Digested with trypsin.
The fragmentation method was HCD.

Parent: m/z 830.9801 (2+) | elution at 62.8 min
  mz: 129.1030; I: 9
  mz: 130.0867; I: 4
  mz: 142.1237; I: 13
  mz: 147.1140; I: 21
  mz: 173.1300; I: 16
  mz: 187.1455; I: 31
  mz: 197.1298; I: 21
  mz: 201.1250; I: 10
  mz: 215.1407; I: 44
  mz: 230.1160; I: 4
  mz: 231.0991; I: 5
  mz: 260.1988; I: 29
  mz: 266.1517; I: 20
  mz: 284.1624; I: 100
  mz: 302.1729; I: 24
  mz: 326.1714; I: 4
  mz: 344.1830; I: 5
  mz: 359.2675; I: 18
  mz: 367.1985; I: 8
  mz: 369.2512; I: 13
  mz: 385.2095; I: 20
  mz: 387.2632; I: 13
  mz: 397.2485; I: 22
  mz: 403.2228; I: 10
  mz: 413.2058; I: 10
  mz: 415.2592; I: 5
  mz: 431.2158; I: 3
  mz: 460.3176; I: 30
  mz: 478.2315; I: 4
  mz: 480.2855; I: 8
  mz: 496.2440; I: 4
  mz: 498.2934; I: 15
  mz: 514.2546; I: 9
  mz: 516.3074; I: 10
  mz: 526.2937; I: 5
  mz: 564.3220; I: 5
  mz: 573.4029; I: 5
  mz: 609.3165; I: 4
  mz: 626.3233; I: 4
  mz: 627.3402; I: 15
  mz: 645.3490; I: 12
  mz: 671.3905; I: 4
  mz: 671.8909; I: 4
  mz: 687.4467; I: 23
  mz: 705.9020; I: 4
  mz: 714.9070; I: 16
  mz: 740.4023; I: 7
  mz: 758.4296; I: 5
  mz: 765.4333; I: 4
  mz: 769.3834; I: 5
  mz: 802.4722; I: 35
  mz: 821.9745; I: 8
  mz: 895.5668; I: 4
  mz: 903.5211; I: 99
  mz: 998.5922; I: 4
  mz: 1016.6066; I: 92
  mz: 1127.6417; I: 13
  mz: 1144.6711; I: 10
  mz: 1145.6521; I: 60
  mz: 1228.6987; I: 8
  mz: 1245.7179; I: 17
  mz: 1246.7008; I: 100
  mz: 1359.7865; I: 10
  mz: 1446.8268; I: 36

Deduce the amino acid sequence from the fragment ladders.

The 2+ precursor at m/z 830.9801 corresponds to a neutral mass of 1659.946 Da.

y ions, from the C-terminus, starting at water plus a proton (19.018):
y1 147.1140: +128.0962 = K
y2 260.1988: +113.0848 = L/I
y3 359.2675: +99.0687 = V
y4 460.3176: +101.0501 = T
y5 573.4029: +113.0853 = L/I
y6 687.4467: +114.0438 = N
y7 802.4722: +115.0255 = D
y8 903.5211: +101.0489 = T
y9 1016.6066: +113.0855 = L/I
y10 1145.6521: +129.0455 = possibly E
y11 1246.7008: +101.0487 = T
y12 1359.7865: +113.0857 = L/I
y13 1446.8268: +87.0403 = S
Last y -> MH+ (whole peptide): 214.13 = maybe L/I + T; order not shown

b ladder from the N-terminus, baseline proton = 1.007:
b2 215.1407: +214.1334 = maybe L/I + T; order not shown
b3 302.1729: +87.0322 = S
b4 415.2592: +113.0863 = L/I
b5 516.3074: +101.0482 = T
b6 645.3490: +129.0416 = possibly E
b7 758.4296: +113.0806 = L/I

Sequence with mass gaps: <gap 214.1334>SLT<gap 129.0416>LTDNLTVLK. I and L are not distinguished.

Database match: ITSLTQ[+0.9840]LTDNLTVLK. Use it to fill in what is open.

The gap of 214.1334 is IT, calculated 214.132.
The gap of 129.0416 is Q[+0.9840], calculated 129.043.
Calculated mass 1659.929 Da; observed 1659.946 Da.

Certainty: secure, 99%
Annotated peaks: 147.11 (y1); 260.20 (y2); 359.27 (y3); 460.32 (y4); 573.40 (y5); 687.45 (y6); 802.47 (y7); 903.52 (y8); 1016.61 (y9); 1145.65 (y10); 1246.70 (y11); 1359.79 (y12); 1446.83 (y13); 215.14 (b2); 302.17 (b3); 415.26 (b4); 516.31 (b5); 645.35 (b6); 758.43 (b7); 129.10 (y1-H2O); 130.09 (y1-NH3); 998.59 (y9-H2O); 1127.64 (y10-H2O); 564.32 (y10-H2O 2+); 1228.70 (y11-H2O); 671.39 (y12-H2O 2+); 714.91 (y13-H2O 2+); 765.43 (y14-H2O 2+); 197.13 (b2-H2O); 284.16 (b3-H2O); 397.25 (b4-H2O); 498.29 (b5-H2O); 627.34 (b6-H2O); 187.15 (a2); 387.26 (a4); 821.97 (precursor-H2O 2+); 173.13 (internal SL-CO); 201.13 (internal SL); 231.10 (internal TQ[+0.9840]); 326.17 (internal LTQ[+0.9840]-H2O); 344.18 (internal LTQ[+0.9840]); 403.22 (internal TSLT); 431.22 (internal SLTQ[+0.9840]); 671.89 (y12-H2O 2+ isotope)